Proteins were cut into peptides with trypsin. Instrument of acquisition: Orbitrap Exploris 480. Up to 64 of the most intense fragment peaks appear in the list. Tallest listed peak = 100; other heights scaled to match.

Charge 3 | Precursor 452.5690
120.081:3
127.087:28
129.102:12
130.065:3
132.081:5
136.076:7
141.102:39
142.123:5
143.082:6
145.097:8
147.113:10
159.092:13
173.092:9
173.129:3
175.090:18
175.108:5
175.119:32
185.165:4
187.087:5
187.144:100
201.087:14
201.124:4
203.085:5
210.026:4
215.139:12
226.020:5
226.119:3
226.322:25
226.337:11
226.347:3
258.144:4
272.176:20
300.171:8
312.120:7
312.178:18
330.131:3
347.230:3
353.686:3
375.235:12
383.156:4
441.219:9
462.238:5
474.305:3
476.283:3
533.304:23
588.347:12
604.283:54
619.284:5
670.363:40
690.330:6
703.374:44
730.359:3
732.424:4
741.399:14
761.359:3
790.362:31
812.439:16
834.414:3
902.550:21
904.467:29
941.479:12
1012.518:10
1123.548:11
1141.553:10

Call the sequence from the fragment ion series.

The neutral mass calculated from the precursor m/z 452.5690 and charge 3+ is 1354.685 Da.

y ladder, read from the C-terminal end, beginning with water plus a proton (19.018):
y1 175.119: +156.101 = R
y3 375.235: +200.116 = possibly L/I + S, or T + V
y4 476.283: +101.048 = T
y5 533.304: +57.021 = G
y6 670.363: +137.059 = H
y7 741.399: +71.036 = A
y8 812.439: +71.040 = A
y9 941.479: +129.040 = E
y10 1012.518: +71.039 = A
y11 1141.553: +129.035 = E
From the last y ion to the whole peptide (MH+): 214.14 = possibly L/I + T

These singly charged ions give only part of the sequence: [gap 214.14]EAEAAHGT[gap 200.116]R.

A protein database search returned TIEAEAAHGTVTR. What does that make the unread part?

TI accounts for the 214.14 gap (calc. 214.132).
VT accounts for the 200.116 gap (calc. 200.116).
Its calculated mass is 1354.684 Da, and the precursor gives 1354.685.

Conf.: almost certain, 99%
Assigned peaks:
y1	175.119
a2	187.144
b2	215.139
internal GTV	258.144
internal EAE-H2O	312.120
internal EAE	330.131
y3	375.235
y9-H2O++	462.238
y4	476.283
y5	533.304
y6	670.363
y7	741.399
y8	812.439
y9	941.479
y10	1012.518
y11-H2O	1123.548
y11	1141.553
Likely co-fragmented peptide: AMDNVTVR [z=2] - b2 203.085, y4 474.305, y5 588.347, y6 703.374, y7 834.414